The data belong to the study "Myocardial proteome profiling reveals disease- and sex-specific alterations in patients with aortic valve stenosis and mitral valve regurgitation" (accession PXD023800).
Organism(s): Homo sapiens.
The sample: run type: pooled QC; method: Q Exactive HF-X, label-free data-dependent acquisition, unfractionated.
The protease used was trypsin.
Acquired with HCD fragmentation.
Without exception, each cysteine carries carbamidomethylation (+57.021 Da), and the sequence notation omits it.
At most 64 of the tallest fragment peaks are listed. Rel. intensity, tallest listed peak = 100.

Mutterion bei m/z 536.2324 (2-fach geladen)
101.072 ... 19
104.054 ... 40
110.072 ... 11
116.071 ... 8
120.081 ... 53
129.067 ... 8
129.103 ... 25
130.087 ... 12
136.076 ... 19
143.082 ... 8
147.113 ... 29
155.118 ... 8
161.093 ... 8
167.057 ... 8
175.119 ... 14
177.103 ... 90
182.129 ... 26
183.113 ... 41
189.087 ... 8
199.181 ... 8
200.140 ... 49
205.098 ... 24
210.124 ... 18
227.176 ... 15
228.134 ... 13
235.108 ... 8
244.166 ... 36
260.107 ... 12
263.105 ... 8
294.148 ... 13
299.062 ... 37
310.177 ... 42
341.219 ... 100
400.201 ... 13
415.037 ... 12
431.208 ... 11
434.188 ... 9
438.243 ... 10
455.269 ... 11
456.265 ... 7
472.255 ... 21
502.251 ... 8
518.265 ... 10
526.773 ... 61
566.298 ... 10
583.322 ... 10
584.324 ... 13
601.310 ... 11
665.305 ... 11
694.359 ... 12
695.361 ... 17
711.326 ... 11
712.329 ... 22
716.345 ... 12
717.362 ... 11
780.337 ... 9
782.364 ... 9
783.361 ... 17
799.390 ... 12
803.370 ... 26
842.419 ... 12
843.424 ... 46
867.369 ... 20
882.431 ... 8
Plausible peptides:
#1 GFSDYAHM(ox)K	99%
Mods: oxidation on M8
Elemental formula: C47H66N12O15S
Calculated monoisotopic mass: 1070.4491 Da
Backbone bonds with an ion: 7 of 8
Protein match: Nebulette (NEBL, O76041)
Location: 135-143
Organism: Homo sapiens
Assigned peaks: 104.054: imm M | 110.072: imm H | 120.081: imm F | 129.103: y1-H2O | 130.087: y1-NH3 | 136.076: imm Y | 147.113: y1 | 177.103: a2 | 205.098: b2 | 294.148: y2 | 431.208: y3 | 434.188: y7++ | 502.251: y4 | 601.310: y5-CH4SO | 665.305: y5 | 780.337: y6 | 803.370: y7-CH4SO | 867.369: y7